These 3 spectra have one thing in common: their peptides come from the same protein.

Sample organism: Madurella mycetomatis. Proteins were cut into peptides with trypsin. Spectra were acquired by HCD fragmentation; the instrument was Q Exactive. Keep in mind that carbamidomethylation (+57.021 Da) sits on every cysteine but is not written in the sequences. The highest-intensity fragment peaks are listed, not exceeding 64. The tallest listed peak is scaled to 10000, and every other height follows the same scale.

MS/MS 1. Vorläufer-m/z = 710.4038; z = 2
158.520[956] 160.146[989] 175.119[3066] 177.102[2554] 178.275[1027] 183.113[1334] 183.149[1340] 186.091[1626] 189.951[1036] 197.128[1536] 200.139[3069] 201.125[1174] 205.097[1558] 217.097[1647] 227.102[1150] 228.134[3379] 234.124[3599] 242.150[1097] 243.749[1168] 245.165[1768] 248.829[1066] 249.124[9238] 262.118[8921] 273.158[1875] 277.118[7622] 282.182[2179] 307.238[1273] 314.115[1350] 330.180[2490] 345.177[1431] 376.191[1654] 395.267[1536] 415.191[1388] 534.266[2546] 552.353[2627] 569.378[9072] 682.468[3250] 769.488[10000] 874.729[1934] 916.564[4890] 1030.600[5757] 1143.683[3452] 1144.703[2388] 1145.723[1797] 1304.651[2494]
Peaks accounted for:
y(1) +R 175.119
y(5) 569.378
y(6) +L 682.468
y(7) +S 769.488
y(8) +F 916.564
y(9) +N 1030.600
y(10) +L 1143.683
b(2) +FE 277.118
y(5)-NH3 552.353
a(2) 249.124
internal-SL-H2O 183.113
internal-LN-CO 200.139
internal-SL 201.125
internal-LN 228.134
internal-NF-CO 234.124
internal-NF 262.118
internal-PLA 282.182
internal-LPLA 395.267
Candidate sequences:
1) FELNFSLPLALR | secure

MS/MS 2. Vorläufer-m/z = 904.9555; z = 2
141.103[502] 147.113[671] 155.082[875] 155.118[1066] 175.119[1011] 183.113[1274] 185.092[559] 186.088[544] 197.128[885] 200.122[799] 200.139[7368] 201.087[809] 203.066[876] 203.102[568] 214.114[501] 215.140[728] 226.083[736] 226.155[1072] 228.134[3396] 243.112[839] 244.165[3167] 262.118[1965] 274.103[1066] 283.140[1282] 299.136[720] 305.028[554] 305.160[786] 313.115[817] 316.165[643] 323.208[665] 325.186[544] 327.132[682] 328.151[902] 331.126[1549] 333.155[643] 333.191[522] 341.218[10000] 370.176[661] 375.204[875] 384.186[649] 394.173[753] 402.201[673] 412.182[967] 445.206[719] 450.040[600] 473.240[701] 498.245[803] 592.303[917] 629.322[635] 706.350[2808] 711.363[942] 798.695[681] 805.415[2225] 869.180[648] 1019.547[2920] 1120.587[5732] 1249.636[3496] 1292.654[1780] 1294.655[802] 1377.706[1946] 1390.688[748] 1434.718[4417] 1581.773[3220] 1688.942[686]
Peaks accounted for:
y(1) +R 175.119
y(3) +GT 333.191
y(6) +AST 592.303
y(7) +N 706.350
y(8) +V 805.415
y(10) +LT 1019.547
y(11) +T 1120.587
y(12) +E 1249.636
y(14) +GA 1377.706
y(15) +G 1434.718
y(16) +F 1581.773
b(2) +NI 228.134
b(3) +F 375.204
y(3)-NH3 316.165
a(2) 200.139
internal-NA 186.088
internal-TL-H2O 197.128
internal-AE 201.087
internal-TL 215.140
internal-FGG 262.118
internal-FGGA 333.155
Candidate sequences:
1) NIFGGAETLTVNASTGTR | probable

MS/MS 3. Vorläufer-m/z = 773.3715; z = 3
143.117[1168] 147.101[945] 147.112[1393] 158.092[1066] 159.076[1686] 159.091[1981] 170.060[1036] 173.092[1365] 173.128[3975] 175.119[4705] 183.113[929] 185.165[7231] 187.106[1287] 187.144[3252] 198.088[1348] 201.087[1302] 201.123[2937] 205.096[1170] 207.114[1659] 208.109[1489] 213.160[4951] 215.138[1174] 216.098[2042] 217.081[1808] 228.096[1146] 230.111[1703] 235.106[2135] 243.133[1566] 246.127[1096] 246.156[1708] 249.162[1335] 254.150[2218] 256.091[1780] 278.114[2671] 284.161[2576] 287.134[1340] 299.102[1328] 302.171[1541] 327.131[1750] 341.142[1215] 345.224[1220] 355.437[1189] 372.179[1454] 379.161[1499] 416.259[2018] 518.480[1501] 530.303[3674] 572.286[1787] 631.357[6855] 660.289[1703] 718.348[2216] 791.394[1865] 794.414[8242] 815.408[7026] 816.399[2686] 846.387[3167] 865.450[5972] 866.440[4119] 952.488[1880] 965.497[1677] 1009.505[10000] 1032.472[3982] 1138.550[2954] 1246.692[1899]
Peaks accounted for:
y(1) +R 175.119
y(2) +A 246.156
y(3) +V 345.224
y(4) +A 416.259
y(5) +N 530.303
y(6) +T 631.357
y(7) +Y 794.414
y(8) +A 865.450
y(9) +S 952.488
y(10) +G 1009.505
y(11) +E 1138.550
b(2) +LV 213.160
b(8) 791.394
y(1)-NH3 158.092
a(2) 185.165
internal-SA 159.076
internal-AE-CO 173.092
internal-TN-H2O 198.088
internal-AE 201.087
internal-FG 205.096
internal-FS-CO 207.114
internal-TN 216.098
internal-TD 217.081
internal-AGT 230.111
internal-FS 235.106
internal-TNA 287.134
internal-YTN 379.161
Candidate sequences:
1) LVFSAGTDFGNAEGSAYTNAVAR | secure

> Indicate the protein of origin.
Sorting and assembly machinery component 50 B (MMYC01_201870, A0A175WB66).

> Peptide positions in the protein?
LVFSAGTDFGNAEGSAYTNAVAR (114-136), NIFGGAETLTVNASTGTR (137-154), FELNFSLPLALR (467-478).

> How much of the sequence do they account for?
Sequence coverage is 11% (53 of 496 residues).